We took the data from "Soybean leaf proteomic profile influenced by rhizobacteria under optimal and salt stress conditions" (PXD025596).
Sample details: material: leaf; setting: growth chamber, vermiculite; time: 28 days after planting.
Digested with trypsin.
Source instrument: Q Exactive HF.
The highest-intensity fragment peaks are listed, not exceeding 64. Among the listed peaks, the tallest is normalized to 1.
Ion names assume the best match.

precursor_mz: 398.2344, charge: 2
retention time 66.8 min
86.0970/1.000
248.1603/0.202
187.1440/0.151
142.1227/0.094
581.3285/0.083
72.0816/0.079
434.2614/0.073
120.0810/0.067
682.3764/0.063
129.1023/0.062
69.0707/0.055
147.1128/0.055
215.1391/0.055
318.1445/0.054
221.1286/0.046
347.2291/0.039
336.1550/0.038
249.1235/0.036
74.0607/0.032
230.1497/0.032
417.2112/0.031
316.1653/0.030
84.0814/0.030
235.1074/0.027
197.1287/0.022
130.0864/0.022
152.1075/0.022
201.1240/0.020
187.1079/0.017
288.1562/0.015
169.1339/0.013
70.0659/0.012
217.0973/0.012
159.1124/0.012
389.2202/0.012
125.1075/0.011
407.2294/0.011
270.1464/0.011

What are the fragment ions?
  147.1128 y1+
  248.1603 y2+
  347.2291 y3+
  434.2614 y4+
  581.3285 y5+
  682.3764 y6+
  215.1391 b2+
  129.1023 y1-H2O+
  130.0864 y1-NH3+
  230.1497 y2-H2O+
  197.1287 b2-H2O+
  187.1440 a2+
  159.1124 internal SV-CO
  187.1079 internal SV
  201.1240 internal VT
  217.0973 internal FS-H2O
  221.1286 internal TF-CO
  235.1074 internal FS
  249.1235 internal TF
  270.1464 internal SVT-H2O
  288.1562 internal SVT
  318.1445 internal TFS-H2O
  336.1550 internal TFS
  72.0816 immonium V
  74.0607 immonium T
  84.0814 immonium K-NH3
  86.0970 immonium L/I
  120.0810 immonium F

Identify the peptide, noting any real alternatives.
ITFSVTK, confident

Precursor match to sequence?
m/z (calc) = 398.2342; error = +0.6 ppm.

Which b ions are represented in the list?
b2.

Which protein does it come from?
33 kDa subunit of oxygen evolving system of photosystem II (LOC100811386, C6T7N2), residues 278 to 284.